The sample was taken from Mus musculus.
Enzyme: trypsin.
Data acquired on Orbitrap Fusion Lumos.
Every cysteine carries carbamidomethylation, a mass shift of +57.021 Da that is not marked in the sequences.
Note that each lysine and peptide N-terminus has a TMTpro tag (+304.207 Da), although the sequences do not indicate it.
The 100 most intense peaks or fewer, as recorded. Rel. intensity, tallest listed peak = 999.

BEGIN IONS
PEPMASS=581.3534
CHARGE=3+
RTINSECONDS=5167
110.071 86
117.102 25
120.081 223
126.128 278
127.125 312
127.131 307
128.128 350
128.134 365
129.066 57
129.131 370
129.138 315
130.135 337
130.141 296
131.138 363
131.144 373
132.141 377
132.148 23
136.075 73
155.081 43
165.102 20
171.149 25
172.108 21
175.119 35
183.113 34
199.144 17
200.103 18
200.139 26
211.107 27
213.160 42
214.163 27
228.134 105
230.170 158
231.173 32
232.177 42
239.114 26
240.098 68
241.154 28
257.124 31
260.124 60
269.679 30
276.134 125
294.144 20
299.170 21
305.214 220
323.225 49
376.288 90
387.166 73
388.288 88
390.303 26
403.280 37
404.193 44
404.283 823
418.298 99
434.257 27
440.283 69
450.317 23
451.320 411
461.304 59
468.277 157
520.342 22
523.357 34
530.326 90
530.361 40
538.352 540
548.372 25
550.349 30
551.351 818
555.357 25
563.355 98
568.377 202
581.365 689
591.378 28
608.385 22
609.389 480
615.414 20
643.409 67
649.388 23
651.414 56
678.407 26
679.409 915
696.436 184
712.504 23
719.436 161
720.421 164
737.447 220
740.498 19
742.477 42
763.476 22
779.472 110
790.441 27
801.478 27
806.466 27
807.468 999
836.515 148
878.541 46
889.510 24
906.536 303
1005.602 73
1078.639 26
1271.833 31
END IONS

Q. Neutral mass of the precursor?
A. By the relation M = (m/z − 1.00728) × 3, M is 1741.038 Da.

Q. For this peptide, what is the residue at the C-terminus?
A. K, lysine.

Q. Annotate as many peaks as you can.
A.
451.32 y1
538.35 y2
269.68 y2^2
609.39 y3
737.45 y4
836.52 y5
404.28 b1
551.35 b2
679.41 b3
807.47 b4
906.54 b5
1005.60 b6
520.34 y2-H2O
591.38 y3-H2O
719.44 y4-H2O
720.42 y4-NH3
790.44 b4-NH3
889.51 b5-NH3
376.29 a1
523.36 a2
651.41 a3
779.47 a4
878.54 a5
171.15 internal-VV-CO
172.11 internal-QA-CO
199.14 internal-VV
200.10 internal-QA
200.14 internal-QV-CO
228.13 internal-QV
257.12 internal-QQ
276.13 internal-FQ
299.17 internal-VQA
404.19 internal-FQQ
120.08 imm F
305.21 whole tag
126.13 tag reporter
127.13 tag reporter
127.13 tag reporter
128.13 tag reporter
128.13 tag reporter
129.13 tag reporter
129.14 tag reporter
130.14 tag reporter
130.14 tag reporter
131.14 tag reporter
131.14 tag reporter
132.14 tag reporter
132.15 tag reporter

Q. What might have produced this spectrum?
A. VFQQVVQASK
Reliability: 99%
Other candidates: none close

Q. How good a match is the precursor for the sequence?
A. The m/z should be 581.3534 in theory, so the error is 0.0 ppm.

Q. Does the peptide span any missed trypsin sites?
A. None present.